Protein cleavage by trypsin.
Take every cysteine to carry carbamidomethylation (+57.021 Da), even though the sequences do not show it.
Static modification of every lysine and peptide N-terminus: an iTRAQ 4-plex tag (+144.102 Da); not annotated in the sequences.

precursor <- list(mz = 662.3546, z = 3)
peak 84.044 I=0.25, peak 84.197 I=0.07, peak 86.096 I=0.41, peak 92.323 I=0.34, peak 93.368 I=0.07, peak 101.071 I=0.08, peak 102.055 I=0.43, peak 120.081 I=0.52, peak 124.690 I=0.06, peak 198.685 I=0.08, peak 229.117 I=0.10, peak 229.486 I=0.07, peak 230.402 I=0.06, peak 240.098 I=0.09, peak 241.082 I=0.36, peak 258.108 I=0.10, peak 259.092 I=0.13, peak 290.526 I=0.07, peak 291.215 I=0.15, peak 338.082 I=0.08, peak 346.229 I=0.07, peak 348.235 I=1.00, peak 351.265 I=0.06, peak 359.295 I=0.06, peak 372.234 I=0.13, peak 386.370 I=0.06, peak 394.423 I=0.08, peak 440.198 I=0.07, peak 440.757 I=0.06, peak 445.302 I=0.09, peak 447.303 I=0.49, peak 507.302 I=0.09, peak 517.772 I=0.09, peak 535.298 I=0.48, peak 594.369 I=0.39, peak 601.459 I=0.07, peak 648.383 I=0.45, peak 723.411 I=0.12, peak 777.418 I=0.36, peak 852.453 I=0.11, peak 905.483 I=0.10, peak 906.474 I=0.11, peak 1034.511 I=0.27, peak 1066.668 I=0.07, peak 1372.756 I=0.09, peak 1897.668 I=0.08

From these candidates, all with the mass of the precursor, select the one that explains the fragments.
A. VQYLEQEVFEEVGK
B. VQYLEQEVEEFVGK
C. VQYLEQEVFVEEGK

Select B (VQYLEQEVEEFVGK).

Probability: 99%
Fragment ions: {"291.215": "y1", "348.235": "y2", "447.303": "y3", "594.369": "y4", "723.411": "y5", "852.453": "y6", "372.234": "b2", "535.298": "b3", "648.383": "b4", "777.418": "b5", "905.483": "b6", "1034.511": "b7", "507.302": "a3", "229.117": "internal EV", "240.098": "internal EQ-18", "241.082": "internal EE-18", "258.108": "internal EQ", "259.092": "internal EE", "84.044": "immonium E-18", "86.096": "immonium L/I", "101.071": "immonium Q", "102.055": "immonium E", "120.081": "immonium F"}